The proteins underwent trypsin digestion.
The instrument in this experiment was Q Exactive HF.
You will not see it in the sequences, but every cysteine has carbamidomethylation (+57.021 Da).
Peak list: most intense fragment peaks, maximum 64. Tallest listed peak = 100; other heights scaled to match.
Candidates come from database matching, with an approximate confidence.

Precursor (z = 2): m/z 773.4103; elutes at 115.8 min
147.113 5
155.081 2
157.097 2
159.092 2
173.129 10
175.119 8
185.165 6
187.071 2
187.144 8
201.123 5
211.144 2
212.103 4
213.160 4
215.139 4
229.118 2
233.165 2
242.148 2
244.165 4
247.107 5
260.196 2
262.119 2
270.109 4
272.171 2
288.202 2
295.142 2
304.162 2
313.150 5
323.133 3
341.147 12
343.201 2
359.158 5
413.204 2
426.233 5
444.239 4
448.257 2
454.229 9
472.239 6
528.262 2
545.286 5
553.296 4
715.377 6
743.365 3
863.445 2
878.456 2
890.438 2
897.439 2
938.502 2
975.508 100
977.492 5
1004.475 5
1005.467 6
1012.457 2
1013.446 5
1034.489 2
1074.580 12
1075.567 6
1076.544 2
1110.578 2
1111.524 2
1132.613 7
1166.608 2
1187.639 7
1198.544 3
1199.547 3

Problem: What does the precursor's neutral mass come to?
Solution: 1544.806 Da, where the mass equals 2 times (m/z − 1.00728).

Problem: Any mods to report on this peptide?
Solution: No, nothing to report.

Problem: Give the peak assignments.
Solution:
mz,ion
175.12,y1
288.20,y2
545.29,y4
878.46,y7
975.51,y8
1074.58,y9
187.07,b2
359.16,b4
472.24,b5
528.26,y4-NH3
270.11,b3-H2O
341.15,b4-H2O
454.23,b5-H2O
553.30,b6-H2O
185.17,internal LV-CO
211.14,internal LP
213.16,internal LV

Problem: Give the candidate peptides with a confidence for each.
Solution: EGTALVPYGLPCIR (0.99)